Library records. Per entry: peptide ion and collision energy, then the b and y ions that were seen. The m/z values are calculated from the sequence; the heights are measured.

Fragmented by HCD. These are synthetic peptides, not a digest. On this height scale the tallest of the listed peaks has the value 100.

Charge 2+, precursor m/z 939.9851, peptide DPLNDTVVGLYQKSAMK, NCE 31
147.113 1 (y1), 213.087 2 (b2)
440.214 49 (b4), 555.241 20 (b5)
562.810 27 (y10++), 564.317 1 (y5)
662.868 3 (y12++), 720.382 1 (y13++)
755.357 1 (b7), 801.412 1 (b15++)
833.945 1 (y15++), 855.439 1 (y7)
968.523 1 (y8), 1025.545 1 (y9)
1124.613 100 (y10), 1324.729 6 (y12)
1439.756 6 (y13)

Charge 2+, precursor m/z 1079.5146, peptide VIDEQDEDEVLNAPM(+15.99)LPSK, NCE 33
147.113 17 (y1), 213.160 19 (b2)
234.145 29 (y2), 328.187 32 (b3)
331.198 100 (y3), 444.282 32 (y4)
688.370 97 (y6), 759.407 31 (y7)
873.450 40 (y8), 986.534 37 (y9)
1073.427 13 (b9), 1085.602 12 (y10)

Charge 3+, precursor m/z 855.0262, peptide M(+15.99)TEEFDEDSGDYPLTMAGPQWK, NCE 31
147.113 84 (y1), 249.090 21 (b2)
333.192 28 (y2), 378.133 16 (b3)
507.176 51 (b4), 558.303 33 (y4)
564.797 52 (y10++), 615.325 80 (y5)
646.329 4 (y11++), 654.244 9 (b5)
686.362 100 (y6), 769.271 33 (b6)
817.403 44 (y7), 898.313 9 (b7)
1013.340 15 (b8), 1031.534 26 (y9)
1093.473 3 (y19++), 1128.587 81 (y10)
1272.421 47 (b11), 1291.650 10 (y11)
1435.484 2 (b12), 1463.699 4 (y13)
1645.621 2 (b14)

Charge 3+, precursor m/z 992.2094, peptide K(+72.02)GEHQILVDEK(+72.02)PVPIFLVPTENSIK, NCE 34
147.113 25 (y1), 258.145 16 (b2)
524.246 9 (b4), 652.305 17 (b5)
765.389 30 (b6), 788.415 100 (y7)
878.473 32 (b7), 887.483 19 (y8)
977.541 44 (b8), 1000.567 16 (y9)
1092.568 26 (b9), 1147.636 41 (y10)
1221.611 38 (b10), 1257.678 10 (b21++)
1357.773 57 (y12), 1421.727 32 (b11)
1553.894 15 (y14), 1617.848 10 (b13)

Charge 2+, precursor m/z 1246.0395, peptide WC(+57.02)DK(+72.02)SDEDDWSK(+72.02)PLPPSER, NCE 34
175.119 16 (y1), 304.162 7 (y2)
488.246 12 (y4), 585.299 100 (y5)
698.383 6 (y6), 795.436 66 (y7)
995.552 18 (y8), 1082.584 14 (y9)
1268.663 12 (y10), 1383.690 10 (y11)
1498.717 5 (y12)

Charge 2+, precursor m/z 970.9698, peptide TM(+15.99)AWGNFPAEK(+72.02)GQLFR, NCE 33
175.119 100 (y1), 249.090 16 (b2)
320.127 20 (b3), 620.352 6 (y5)
820.468 10 (y6), 1117.600 42 (y9)
1264.668 10 (y10), 1435.733 7 (y12)

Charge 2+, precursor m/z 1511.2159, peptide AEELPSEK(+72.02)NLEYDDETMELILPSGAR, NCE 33
175.119 42 (y1), 201.087 45 (b2)
330.130 20 (b3), 487.262 100 (y5)
600.346 70 (y6)

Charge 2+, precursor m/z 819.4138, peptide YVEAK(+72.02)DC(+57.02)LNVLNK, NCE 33
147.113 26 (y1), 261.156 57 (y2)
263.139 100 (b2), 374.240 59 (y3)
392.182 41 (b3), 463.219 19 (b4)
469.700 5 (b7++), 473.308 24 (y4)
587.351 38 (y5), 700.435 17 (y6)
778.362 4 (b6), 975.493 4 (y8)

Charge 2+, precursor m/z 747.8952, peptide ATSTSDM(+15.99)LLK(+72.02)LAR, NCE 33
173.092 35 (b2), 175.119 65 (y1)
246.156 51 (y2), 260.124 3 (b3)
359.240 69 (y3), 361.172 2 (b4)
559.356 100 (y4), 563.231 2 (b6)
618.337 3 (y10++), 672.440 93 (y5)
710.266 2 (b7), 712.377 15 (y12++)
785.524 64 (y6), 932.560 29 (y7)
1047.587 42 (y8), 1134.619 64 (y9)
1235.666 19 (y10), 1322.698 23 (y11)

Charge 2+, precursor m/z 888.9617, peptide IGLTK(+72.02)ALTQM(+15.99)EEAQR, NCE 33
171.113 24 (b2), 175.119 100 (y1)
284.197 26 (b3), 374.215 35 (y3)
385.245 34 (b4), 632.300 29 (y5)
779.335 36 (y6), 907.394 30 (y7)
1008.441 94 (y8), 1121.526 80 (y9)
1192.563 87 (y10), 1392.679 49 (y11)

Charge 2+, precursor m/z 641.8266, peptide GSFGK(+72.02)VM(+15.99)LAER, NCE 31
145.061 9 (b2), 175.119 100 (y1)
292.129 2 (b3), 304.162 34 (y2)
324.671 1 (b6++), 349.151 7 (b4)
375.199 41 (y3), 467.755 3 (y7++)
549.267 8 (b5), 554.771 6 (b10++)
569.800 4 (y9++), 613.316 12 (y10++)
635.318 82 (y5), 648.335 6 (b6)
734.387 81 (y6), 934.503 23 (y7)
991.524 46 (y8), 1138.593 3 (y9)